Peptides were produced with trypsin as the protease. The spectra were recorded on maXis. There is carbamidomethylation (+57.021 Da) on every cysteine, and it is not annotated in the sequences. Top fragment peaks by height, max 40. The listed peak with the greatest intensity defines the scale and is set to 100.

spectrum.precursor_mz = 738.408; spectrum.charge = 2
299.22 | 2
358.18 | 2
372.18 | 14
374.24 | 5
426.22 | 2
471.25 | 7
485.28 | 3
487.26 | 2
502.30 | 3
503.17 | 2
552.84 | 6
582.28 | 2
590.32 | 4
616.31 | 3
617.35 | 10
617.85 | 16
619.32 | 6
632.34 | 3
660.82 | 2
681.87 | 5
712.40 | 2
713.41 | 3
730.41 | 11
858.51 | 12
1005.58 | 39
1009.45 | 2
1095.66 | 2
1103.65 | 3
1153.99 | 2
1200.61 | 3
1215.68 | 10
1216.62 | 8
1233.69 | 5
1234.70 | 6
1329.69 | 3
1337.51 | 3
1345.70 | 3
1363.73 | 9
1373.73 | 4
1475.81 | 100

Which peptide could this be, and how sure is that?
IEEVFKEVQNLK
Confidence: confident

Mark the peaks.
374.24 y_3+, 502.30 y_4+, 730.41 y_6+, 858.51 y_7+, 1005.58 y_8+, 552.84 y_9++, 1233.69 y_10+, 617.35 y_10++, 681.87 y_11++, 372.18 b_3+, 471.25 b_4+, 1216.62 b_10+, 1329.69 b_11+, 712.40 y_6-H2O+, 1215.68 y_10-H2O+, 1345.70 y_11-NH3+, 1475.81 p+, 1234.70 y_10+ 13C